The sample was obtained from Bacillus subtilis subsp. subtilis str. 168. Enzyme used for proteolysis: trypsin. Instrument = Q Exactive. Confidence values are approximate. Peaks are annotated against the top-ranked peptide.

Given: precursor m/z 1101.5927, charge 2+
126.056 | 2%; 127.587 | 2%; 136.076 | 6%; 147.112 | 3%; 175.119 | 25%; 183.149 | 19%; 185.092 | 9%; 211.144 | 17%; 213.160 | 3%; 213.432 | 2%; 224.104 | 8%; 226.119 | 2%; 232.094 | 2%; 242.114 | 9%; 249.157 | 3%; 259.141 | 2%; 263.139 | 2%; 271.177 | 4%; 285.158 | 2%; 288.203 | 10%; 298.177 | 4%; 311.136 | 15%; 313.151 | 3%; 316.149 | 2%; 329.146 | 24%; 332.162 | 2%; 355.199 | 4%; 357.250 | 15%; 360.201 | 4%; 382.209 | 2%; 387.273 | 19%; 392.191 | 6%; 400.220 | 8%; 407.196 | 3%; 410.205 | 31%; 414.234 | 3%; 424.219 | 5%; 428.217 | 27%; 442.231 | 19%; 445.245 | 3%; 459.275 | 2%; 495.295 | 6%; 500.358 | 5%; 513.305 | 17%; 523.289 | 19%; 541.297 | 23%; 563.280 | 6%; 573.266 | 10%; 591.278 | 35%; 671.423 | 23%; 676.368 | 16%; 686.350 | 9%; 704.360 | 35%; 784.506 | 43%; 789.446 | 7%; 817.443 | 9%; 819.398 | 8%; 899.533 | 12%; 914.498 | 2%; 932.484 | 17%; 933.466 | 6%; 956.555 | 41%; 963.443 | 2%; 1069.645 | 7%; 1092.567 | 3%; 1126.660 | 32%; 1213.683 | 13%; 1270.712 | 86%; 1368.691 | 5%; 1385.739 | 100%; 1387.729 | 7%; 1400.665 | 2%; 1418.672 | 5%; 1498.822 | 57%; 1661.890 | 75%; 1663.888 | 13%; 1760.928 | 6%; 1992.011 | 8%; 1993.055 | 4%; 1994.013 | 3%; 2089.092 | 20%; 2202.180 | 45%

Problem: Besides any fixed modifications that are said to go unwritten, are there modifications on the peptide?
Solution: Negative.

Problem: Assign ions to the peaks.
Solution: {"175.119": "y1 +R", "288.203": "y2 +L", "387.273": "y3 +V", "500.358": "y4 +I", "671.423": "y6 +GN", "784.506": "y7 +I", "899.533": "y8 +D", "956.555": "y9 +G", "1069.645": "y10 +I", "1126.660": "y11 +G", "1213.683": "y12 +S", "1270.712": "y13 +G", "1385.739": "y14 +D", "1498.822": "y15 +I", "1661.890": "y16 +Y", "2089.092": "y21", "211.144": "b2 +IP", "298.177": "b3 +S", "355.199": "b4 +G", "442.231": "b5 +S", "541.297": "b6 +V", "704.360": "b7 +Y", "817.443": "b8 +I", "932.484": "b9 +D", "1418.672": "b15", "271.177": "y2-NH3", "424.219": "b5-H2O", "523.289": "b6-H2O", "686.350": "b7-H2O", "1400.665": "b15-H2O", "183.149": "a2", "414.234": "a5", "513.305": "a6", "676.368": "a7", "2202.180": "prec", "185.092": "internal-PS", "213.160": "internal-IV", "224.104": "internal-PSG-H2O", "232.094": "internal-SGS", "242.114": "internal-PSG", "263.139": "internal-VY", "285.158": "internal-IGN", "329.146": "internal-PSGS", "407.196": "internal-GSVY", "428.217": "internal-PSGSV", "591.278": "internal-PSGSVY", "136.076": "Imm-Y"}

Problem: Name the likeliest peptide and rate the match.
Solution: IPSGSVYIDGSGIGDIGNIVLR (very high, 99%)

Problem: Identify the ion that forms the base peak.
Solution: The signal at m/z 1385.739 is annotated y14: the last 14 residues (DGSGIGDIGNIVLR), charge 1+.

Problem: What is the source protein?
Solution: Ribonuclease J1 (rnjA, Q45493), residues 435 to 456.

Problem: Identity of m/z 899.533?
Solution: The signal at m/z 899.533 is annotated y8: the last 8 residues (DIGNIVLR), charge 1+.